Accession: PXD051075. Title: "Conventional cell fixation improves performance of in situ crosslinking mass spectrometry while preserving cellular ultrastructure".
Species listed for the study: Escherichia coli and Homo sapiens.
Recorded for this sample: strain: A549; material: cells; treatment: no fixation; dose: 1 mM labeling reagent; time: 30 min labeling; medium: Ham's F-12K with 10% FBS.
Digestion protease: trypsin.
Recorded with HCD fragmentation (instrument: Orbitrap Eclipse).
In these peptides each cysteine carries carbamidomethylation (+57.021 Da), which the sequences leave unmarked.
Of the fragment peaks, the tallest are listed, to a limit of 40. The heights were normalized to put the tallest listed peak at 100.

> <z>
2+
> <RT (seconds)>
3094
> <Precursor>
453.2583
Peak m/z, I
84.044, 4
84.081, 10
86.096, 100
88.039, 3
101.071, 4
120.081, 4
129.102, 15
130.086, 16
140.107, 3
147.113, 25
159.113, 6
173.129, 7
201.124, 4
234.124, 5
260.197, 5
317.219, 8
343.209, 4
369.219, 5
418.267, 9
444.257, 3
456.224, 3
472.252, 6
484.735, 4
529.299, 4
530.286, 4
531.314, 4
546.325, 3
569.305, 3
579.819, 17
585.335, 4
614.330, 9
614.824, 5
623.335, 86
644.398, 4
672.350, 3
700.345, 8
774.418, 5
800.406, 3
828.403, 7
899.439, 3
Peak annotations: y1 +K 147.113, y4 +K(prop)EA 531.314, y5 +L 644.398, y1-H2O 129.102, y1-NH3 130.086, y2-NH3 201.124, a2 234.124, p-H2O^2 444.257, Imm-E-H2O 84.044, Imm-K-NH3 84.081, Imm-L/I 86.096, Imm-F 120.081
Best hit: NFLK(prop)EAK
Certainty: fair
Measured neutral mass: 904.502 Da